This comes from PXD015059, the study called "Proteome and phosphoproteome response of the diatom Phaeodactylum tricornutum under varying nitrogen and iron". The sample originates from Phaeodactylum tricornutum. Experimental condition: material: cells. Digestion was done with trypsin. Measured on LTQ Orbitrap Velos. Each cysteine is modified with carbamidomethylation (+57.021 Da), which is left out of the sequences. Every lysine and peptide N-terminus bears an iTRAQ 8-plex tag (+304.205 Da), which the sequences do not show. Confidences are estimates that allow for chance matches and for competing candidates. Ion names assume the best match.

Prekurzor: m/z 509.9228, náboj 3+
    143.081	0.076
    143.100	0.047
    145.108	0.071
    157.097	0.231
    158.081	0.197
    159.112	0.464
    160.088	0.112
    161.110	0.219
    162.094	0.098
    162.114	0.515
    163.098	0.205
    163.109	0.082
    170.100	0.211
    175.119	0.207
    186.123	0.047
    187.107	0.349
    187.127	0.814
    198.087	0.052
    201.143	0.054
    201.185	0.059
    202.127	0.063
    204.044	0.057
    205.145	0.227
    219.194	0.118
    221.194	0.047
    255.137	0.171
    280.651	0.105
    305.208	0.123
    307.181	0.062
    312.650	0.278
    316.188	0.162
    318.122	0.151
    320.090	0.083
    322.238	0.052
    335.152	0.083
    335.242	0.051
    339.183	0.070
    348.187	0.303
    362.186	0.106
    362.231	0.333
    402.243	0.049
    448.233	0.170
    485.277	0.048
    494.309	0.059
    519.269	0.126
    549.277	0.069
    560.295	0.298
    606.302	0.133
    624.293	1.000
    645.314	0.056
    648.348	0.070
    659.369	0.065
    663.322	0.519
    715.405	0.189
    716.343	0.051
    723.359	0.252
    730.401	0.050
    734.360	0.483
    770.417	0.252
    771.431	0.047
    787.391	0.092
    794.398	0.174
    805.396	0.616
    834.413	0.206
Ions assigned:
mz,ion
175.119,y1 +R
335.152,y2 +C
448.233,y3 +I
519.269,y4 +A
606.302,y5 +S
663.322,y6 +G
734.360,y7 +A
805.396,y8 +A
362.231,b1 +G
624.293,b3 +M[Oxidation]D
723.359,b4 +V
794.398,b5 +A
318.122,y2-NH3
645.314,y6-H2O
716.343,y7-H2O
787.391,y8-H2O
560.295,b3-CH4SO
659.369,b4-CH4SO
730.401,b5-CH4SO
Best hit: GM[Oxidation]DVAAGSAICR (very strong)
Precursor error: -1.5 ppm
Share of listed intensity explained: 41%
Observed mass: 1526.747 Da
Stretches of unproven order: M2-D3